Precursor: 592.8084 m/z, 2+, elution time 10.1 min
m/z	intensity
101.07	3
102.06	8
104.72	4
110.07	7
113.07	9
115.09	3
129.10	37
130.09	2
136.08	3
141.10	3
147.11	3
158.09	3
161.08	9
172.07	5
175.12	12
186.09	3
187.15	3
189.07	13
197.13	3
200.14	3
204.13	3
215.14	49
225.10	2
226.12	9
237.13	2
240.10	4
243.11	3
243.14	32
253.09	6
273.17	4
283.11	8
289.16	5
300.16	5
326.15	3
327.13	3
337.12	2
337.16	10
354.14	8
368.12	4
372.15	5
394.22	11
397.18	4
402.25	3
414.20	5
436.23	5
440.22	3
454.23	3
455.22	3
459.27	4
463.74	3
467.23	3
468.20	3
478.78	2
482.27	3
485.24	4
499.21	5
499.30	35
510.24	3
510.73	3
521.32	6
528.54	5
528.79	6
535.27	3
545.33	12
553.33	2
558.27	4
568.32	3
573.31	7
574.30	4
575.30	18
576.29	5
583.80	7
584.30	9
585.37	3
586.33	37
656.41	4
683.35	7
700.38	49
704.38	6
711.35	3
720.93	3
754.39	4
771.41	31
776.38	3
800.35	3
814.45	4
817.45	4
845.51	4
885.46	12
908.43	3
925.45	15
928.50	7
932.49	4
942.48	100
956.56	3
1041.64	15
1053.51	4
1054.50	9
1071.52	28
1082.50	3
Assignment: IEGNANSPLNR
How sure: almost certain, 99%
Modifications: none; Calculated mass: 1183.5945 Da; Error: +6.5 ppm; Intensity explained: 58%; Cleavages seen: 10 of 10; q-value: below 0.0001; Source protein: Nitrate reductase (DEACI_2562, A0A8S0WZB7); Protein positions: 52-62; Species: Acididesulfobacillus acetoxydans; Observed mass: 1183.602 Da; Stretches of unproven order: none
Labelled peaks: 102.06 [E immonium], 158.09 [y_1-NH3], 172.07 [internal-GN], 175.12 [y_1], 186.09 [internal-NA], 215.14 [a_2], 243.11 [internal-GNA], 243.14 [b_2], 289.16 [y_2], 300.16 [b_3], 372.15 [internal-EGNA], 397.18 [b_4-NH3], 402.25 [y_3], 414.20 [b_4], 467.23 [b_5-H2O], 482.27 [y_4-NH3], 485.24 [b_5], 499.30 [y_4], 568.32 [y_5-H2O], 583.80 [p-H2O(2+)], 584.30 [p-H2O(2+) iso1], 586.33 [y_5], 683.35 [y_6-NH3], 700.38 [y_6], 754.39 [y_7-NH3], 771.41 [y_7], 885.46 [y_8], 925.45 [y_9-NH3], 942.48 [y_9], 1053.51 [y_10-H2O], 1054.50 [y_10-NH3], 1071.52 [y_10]

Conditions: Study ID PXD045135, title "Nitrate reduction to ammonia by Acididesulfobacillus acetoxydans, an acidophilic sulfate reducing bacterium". Organism: Acididesulfobacillus acetoxydans. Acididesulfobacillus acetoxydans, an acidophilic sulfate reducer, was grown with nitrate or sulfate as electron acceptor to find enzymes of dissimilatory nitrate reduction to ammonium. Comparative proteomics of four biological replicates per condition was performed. Experimental condition: strain: DSM 29876; material: cells; medium: anoxic basal medium with glycerol and yeast extract; time: mid-exponential phase; treatment: nitrate as electron acceptor (20 mM nitrate). Protease: trypsin. Instrument and fragmentation method: Orbitrap Exploris 480, HCD.